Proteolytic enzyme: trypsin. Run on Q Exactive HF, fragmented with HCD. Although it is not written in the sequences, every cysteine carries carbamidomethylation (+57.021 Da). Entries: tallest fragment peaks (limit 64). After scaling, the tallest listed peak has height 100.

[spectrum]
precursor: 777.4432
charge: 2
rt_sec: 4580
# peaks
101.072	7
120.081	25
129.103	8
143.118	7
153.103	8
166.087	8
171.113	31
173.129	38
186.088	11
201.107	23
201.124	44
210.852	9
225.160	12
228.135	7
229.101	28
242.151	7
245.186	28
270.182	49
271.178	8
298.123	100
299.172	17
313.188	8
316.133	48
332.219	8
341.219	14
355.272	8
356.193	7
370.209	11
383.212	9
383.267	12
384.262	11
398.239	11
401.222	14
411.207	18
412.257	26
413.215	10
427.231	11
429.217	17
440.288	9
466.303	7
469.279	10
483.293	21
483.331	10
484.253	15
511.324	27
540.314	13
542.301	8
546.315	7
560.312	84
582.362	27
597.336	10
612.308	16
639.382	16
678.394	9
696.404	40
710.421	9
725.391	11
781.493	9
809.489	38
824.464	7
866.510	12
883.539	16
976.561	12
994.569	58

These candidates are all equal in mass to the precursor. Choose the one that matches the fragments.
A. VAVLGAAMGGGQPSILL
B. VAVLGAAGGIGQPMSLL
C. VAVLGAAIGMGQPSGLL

B. Matched fragment ions of the b and y series: 7 for A, 14 for B and 7 for C.

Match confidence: 99%
Matched peaks: 298.123 int PMS-H2O; 560.312 y5; 994.569 b12; 270.182 b3; 316.133 int PMS; 696.404 b9; 809.489 b10; 171.113 b2; 245.186 y2; 511.324 b6; 582.362 b7; 299.172 int IGQ; 429.217 int PMSL; 639.382 b8; 341.219 int AVLG; 866.510 b11; 976.561 b12-H2O; 383.267 b4; 186.088 int AGG; 483.331 a6; 440.288 b5; 781.493 a10; 678.394 b9-H2O; 542.301 y5-H2O; 332.219 y3; 153.103 b2-H2O; 355.272 a4; 313.188 int LGAA; 356.193 int GIGQ; 228.135 int GGI; 101.072 Imm-Q; 143.118 a2; 242.151 int LGA